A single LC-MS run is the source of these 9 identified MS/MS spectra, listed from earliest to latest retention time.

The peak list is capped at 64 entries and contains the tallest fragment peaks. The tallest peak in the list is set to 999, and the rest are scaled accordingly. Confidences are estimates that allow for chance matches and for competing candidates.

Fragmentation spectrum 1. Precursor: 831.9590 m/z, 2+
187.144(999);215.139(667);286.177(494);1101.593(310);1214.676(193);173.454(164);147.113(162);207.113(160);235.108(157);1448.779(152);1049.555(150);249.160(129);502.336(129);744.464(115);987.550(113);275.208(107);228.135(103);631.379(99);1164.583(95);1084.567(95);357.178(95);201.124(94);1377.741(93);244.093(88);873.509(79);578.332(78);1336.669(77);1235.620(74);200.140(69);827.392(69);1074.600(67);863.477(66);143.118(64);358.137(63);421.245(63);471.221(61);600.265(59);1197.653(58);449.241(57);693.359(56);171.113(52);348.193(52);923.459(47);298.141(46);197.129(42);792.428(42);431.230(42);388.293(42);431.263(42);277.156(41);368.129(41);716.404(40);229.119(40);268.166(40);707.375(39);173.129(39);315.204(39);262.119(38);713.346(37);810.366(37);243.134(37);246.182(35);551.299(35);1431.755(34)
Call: TIAYLNNELENIKK, confident, 99%
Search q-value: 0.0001; Measured neutral mass: 1661.903 Da
Peak annotations:
mz,ion
147.113,y1
187.144,a2
197.129,b2-H2O
207.113,internal-AY-CO
215.139,b2
235.108,internal-AY
243.134,internal-EL
244.093,internal-NE
249.160,internal-YL-CO
268.166,b3-H2O
275.208,y2
277.156,internal-YL
286.177,b3
348.193,internal-IAY
357.178,internal-NEL
358.137,internal-NNE
388.293,y3
421.245,a4
431.230,b4-H2O
449.241,b4
471.221,internal-LNNE
502.336,y4
551.299,y9++
631.379,y5
744.464,y6
873.509,y7
987.550,y8
1084.567,y9-NH3
1101.593,y9
1197.653,y10-NH3
1214.676,y10
1377.741,y11
1431.755,y12-NH3
1448.779,y12
Probable second peptide in the scan: VAGTTADWFNIRGEK [z=2] - b2 171.113, b3 228.135, y6 716.404, y7 863.477, y8 1049.555, y9 1164.583, y10 1235.620, y11 1336.669

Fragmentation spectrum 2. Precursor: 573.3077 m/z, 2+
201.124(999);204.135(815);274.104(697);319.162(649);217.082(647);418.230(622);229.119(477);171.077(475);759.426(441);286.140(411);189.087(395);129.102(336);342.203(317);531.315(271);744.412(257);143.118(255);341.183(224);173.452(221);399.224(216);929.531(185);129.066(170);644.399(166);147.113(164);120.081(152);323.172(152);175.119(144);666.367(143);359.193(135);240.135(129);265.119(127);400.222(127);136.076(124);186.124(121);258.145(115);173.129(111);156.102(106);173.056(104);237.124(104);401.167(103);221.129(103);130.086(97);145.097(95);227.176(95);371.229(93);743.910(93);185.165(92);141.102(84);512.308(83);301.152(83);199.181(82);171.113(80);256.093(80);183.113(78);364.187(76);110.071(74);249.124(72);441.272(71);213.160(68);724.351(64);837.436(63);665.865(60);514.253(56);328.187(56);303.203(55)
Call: TDGIDLIVDGK, confident, 99%
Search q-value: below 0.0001; Measured neutral mass: 1144.601 Da
Peak annotations:
mz,ion
129.102,y1-H2O
130.086,y1-NH3
143.118,internal-GI-CO
147.113,y1
171.113,internal-GI
173.056,internal-DG
185.165,internal-IV-CO
186.124,y2-H2O
189.087,a2
199.181,internal-LI-CO
201.124,internal-ID-CO
204.135,y2
213.160,internal-IV
217.082,b2
227.176,internal-LI
229.119,internal-ID
256.093,b3-H2O
274.104,b3
286.140,internal-DGI
301.152,y3-H2O
319.162,y3
328.187,internal-IVD
342.203,internal-IDL
399.224,internal-GIDL
400.222,y4-H2O
401.167,internal-DGID
418.230,y4
441.272,internal-DLIV
531.315,y5
644.399,y6
759.426,y7
929.531,y9

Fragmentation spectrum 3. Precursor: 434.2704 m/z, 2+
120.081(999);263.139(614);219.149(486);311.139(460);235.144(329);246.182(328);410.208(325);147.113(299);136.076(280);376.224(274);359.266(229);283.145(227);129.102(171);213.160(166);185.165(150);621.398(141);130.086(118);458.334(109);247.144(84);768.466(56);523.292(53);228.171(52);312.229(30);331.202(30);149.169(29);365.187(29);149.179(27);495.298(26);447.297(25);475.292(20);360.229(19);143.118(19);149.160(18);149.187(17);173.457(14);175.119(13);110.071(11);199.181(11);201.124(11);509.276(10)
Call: VFYVLVK, confident, 99%
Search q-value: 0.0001; Measured neutral mass: 866.526 Da
Peak annotations:
mz,ion
120.081,Imm-F
129.102,y1-H2O
130.086,y1-NH3
136.076,Imm-Y
147.113,y1
185.165,internal-VL-CO
213.160,internal-VL
219.149,a2
228.171,y2-H2O
235.144,internal-YV-CO
246.182,y2
247.144,b2
263.139,internal-YV
283.145,internal-FY-CO
311.139,internal-FY
312.229,internal-VLV
359.266,y3
376.224,y6-NH3++
410.208,b3
458.334,y4
475.292,internal-YVLV
509.276,b4
523.292,internal-FYVL
621.398,y5
768.466,y6

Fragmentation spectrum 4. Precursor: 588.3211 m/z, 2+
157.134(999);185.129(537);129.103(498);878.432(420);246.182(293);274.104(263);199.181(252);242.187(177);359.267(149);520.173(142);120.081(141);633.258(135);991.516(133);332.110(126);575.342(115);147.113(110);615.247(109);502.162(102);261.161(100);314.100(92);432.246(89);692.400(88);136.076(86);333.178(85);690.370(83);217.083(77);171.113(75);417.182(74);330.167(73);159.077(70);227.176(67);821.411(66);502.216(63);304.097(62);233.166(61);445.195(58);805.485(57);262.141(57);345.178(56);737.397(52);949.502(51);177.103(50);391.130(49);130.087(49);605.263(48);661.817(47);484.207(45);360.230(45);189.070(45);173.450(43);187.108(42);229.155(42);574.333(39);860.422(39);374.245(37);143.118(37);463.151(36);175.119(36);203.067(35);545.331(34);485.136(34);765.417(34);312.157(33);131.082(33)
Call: ALIGMDSELKV, confident, 99%
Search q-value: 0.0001; Measured neutral mass: 1174.628 Da
Peak annotations:
mz,ion
157.134,a2
185.129,b2
229.155,y2-NH3
246.182,y2
304.097,internal-GMD
312.157,internal-SEL-H2O
314.100,internal-DSE-H2O
330.167,internal-SEL
332.110,internal-DSE
359.267,y3
391.130,internal-GMDS
417.182,internal-IGMD
445.195,internal-DSEL
463.151,internal-MDSE
575.342,y5
690.370,y6
821.411,y7
860.422,y8-H2O
878.432,y8
991.516,y9

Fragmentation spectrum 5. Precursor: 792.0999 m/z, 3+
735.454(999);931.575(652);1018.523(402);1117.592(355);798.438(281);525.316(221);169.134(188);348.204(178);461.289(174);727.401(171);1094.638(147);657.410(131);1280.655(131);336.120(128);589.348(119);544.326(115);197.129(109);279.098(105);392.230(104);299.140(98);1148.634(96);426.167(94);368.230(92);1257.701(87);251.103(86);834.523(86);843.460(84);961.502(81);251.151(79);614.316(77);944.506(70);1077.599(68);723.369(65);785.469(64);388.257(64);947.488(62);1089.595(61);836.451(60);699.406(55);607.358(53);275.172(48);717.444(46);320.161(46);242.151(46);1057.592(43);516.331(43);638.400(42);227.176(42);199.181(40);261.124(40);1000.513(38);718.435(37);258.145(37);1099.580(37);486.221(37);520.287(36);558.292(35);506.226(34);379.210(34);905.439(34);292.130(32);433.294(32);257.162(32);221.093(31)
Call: KLDEAGIAYGVYYPVPLHLQK, confident, 99%
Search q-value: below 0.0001; Measured neutral mass: 2373.278 Da
Peak annotations:
mz,ion
169.134,internal-PV-CO
197.129,internal-PV
221.093,internal-YG
242.151,internal-LQ
251.151,internal-LH
257.162,y2-H2O
258.145,y2-NH3
261.124,internal-YP
275.172,y2
292.130,internal-AYG
320.161,internal-YGV
348.204,internal-PLH
368.230,y6++
379.210,internal-HLQ
388.257,y3
461.289,internal-PLHL
525.316,y4
544.326,internal-PVPLH
589.348,internal-PLHLQ
614.316,b6
638.400,y5
657.410,internal-PVPLHL
699.406,a7
727.401,b7
735.454,y6
798.438,b8
834.523,y7
931.575,y8
961.502,b9
1000.513,b10-H2O
1018.523,b10
1089.595,a11
1094.638,y9
1099.580,b11-H2O
1117.592,b11
1257.701,y10
1280.655,b12

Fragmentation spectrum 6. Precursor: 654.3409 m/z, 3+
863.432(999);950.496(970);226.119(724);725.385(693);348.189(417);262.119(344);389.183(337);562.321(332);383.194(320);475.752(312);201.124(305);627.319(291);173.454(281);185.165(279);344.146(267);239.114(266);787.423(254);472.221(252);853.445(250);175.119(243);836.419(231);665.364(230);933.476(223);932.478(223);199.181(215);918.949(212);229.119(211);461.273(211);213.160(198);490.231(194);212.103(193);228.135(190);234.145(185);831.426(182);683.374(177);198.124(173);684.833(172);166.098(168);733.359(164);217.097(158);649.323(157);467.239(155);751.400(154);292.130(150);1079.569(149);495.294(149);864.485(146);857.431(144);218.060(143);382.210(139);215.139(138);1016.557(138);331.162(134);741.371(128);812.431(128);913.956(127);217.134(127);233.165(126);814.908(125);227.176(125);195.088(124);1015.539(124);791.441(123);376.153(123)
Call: QTIGLSTFYPQYTINSK, probable, 90%
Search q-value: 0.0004; Measured neutral mass: 1960.001 Da
Peak annotations:
mz,ion
212.103,b2-H2O
234.145,y2
331.162,y3-NH3
348.189,y3
382.210,b4-H2O
383.194,b4-NH3
389.183,internal-YPQ
461.273,y4
467.239,y8-NH3++
475.752,y8++
490.231,internal-PQYT
495.294,b5-H2O
562.321,y5
683.374,b7-H2O
725.385,y6
831.426,b8-NH3
836.419,y7-NH3
853.445,y7
932.478,y8-H2O
933.476,y8-NH3
950.496,y8

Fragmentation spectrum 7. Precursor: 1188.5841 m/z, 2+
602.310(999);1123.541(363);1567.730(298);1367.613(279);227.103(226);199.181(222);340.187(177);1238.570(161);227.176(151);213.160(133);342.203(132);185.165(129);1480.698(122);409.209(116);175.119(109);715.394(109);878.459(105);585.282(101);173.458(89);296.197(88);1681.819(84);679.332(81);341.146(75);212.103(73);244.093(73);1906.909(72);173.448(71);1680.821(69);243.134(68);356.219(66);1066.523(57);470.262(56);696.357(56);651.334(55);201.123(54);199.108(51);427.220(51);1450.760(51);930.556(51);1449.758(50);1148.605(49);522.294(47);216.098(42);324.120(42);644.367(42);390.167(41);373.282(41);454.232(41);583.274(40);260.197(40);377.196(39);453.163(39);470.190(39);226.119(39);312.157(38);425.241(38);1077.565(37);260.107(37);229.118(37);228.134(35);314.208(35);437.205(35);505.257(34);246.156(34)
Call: LIENPELSIEDGGMYIPGAMAR, confident, 99%
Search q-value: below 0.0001; Measured neutral mass: 2375.154 Da
Peak annotations:
mz,ion
175.119,y1
199.108,internal-PE-CO
199.181,a2
201.123,internal-LS
212.103,internal-NP
216.098,internal-EN-CO
226.119,internal-PGA
227.103,internal-PE
227.176,b2
243.134,internal-IE
244.093,internal-EN
246.156,y2
260.107,internal-GAM
296.197,internal-LSI-H2O
314.208,internal-LSI
340.187,internal-PEL
341.146,internal-ENP
356.219,b3
377.196,y3
427.220,internal-PELS
454.232,internal-IENP
470.190,internal-ENPE
470.262,b4
505.257,y5
585.282,y6-NH3
602.310,y6
679.332,b6-NH3
696.357,b6
715.394,y7
878.459,y8
1066.523,y10
1123.541,y11
1238.570,y12
1367.613,y13
1480.698,y14
1567.730,y15
1680.821,y16
1681.819,y16 isotope
1906.909,y18

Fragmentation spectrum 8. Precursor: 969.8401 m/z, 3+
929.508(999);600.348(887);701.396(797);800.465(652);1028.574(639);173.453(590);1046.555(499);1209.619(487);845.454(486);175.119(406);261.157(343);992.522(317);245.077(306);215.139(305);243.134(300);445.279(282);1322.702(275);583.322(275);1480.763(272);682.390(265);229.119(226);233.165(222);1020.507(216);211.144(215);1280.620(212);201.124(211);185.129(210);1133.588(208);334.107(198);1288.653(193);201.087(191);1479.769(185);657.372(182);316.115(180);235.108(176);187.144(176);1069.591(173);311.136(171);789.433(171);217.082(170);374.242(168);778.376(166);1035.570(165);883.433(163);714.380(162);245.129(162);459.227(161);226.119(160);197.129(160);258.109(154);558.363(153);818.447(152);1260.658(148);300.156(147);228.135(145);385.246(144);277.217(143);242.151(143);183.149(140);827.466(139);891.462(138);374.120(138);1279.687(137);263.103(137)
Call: KFTLEQALDYIAEDELVEVTPTNIR, probable, 90%
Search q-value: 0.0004; Measured neutral mass: 2906.498 Da
Peak annotations:
mz,ion
175.119,y1
300.156,internal-ALD
316.115,internal-AED
374.120,internal-EDE
583.322,y5-NH3
600.348,y5
701.396,y6
800.465,y7
818.447,b7
929.508,y8
1028.574,y9
1046.555,b9
1209.619,b10
1322.702,b11

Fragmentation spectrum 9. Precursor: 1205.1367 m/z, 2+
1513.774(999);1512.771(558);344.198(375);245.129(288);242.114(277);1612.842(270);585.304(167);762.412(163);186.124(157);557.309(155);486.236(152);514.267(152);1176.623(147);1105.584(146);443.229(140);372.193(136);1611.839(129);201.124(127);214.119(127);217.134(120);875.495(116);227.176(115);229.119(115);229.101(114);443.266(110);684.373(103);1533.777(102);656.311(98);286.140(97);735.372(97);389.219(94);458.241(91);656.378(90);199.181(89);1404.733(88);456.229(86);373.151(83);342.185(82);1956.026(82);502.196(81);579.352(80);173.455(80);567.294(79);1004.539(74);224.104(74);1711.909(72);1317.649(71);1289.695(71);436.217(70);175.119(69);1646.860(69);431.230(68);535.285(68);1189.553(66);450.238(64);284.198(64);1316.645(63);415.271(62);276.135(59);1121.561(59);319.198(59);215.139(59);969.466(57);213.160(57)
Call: NVPGSPFVVPVSFLYALC(+57.02)GVMR, probable, 90%
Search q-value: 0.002; Measured neutral mass: 2408.259 Da
Peak annotations:
mz,ion
175.119,y1
186.124,a2
214.119,b2
735.372,y6
969.466,y8
1316.645,y11
1317.649,y11 isotope
1512.771,y13
1513.774,y13 isotope
1611.839,y14

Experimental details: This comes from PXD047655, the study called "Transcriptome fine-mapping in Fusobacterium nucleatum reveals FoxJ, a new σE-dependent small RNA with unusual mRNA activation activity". The sample comes from Fusobacterium nucleatum subsp. nucleatum ATCC 23726. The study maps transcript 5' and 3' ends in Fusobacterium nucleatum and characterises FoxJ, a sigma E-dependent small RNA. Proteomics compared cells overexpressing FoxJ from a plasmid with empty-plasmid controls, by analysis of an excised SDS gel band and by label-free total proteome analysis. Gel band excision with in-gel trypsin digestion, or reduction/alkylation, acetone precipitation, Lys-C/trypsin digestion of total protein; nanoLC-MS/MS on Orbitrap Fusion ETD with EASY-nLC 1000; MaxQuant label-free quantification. Sample conditions: strain: ATCC 23726; material: cells; genome: NZ_CP028109.1. Digest: trypsin. Which instrument and fragmentation? Orbitrap Fusion and HCD.